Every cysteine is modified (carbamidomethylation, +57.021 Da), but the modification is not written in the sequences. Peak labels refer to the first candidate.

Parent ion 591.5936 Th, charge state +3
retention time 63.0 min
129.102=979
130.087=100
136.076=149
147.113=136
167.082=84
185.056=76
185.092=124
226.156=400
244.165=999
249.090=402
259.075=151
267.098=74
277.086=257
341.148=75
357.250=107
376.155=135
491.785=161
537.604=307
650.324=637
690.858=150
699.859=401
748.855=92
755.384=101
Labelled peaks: 147.11 is y1 +K | 244.17 is y2 +P | 357.25 is y3 +L | 748.86 is y12++ | 277.09 is b2 +M(+15.99)E | 376.16 is b3 +V | 129.10 is y1-H2O | 130.09 is y1-NH3 | 226.16 is y2-H2O | 491.79 is y8-H2O++ | 650.32 is y11-H3PO4++ | 699.86 is y12-H3PO4++ | 259.08 is b2-H2O | 249.09 is a2
Putative IDs:
- M(+15.99)EVDS(+79.97)DEEEKKLPK	good
Modified residues: oxidation on M1 and phosphorylation on S5 | Chemical formula: C70H118N17O32PS | Calculated monoisotopic mass: 1771.7587 Da | Explained intensity: 81% | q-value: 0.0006 | Precursor neutral mass: 1771.759 Da

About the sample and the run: Sample source (organism): Caenorhabditis elegans. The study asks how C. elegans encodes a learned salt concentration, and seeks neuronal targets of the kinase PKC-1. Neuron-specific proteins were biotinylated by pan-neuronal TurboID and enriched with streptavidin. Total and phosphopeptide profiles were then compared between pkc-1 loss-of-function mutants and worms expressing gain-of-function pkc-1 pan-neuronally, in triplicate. Sample details: material: whole animals, neuronal proteins labelled by TurboID; genotype: pan-neuronal pkc-1(A160E) gain of function; pan-neuronal TurboID; time: young adult; extract: streptavidin-enriched proteins, phosphopeptides. Enzyme used for proteolysis: trypsin. The mass spectrometer used was Q Exactive HF, with HCD as the fragmentation method.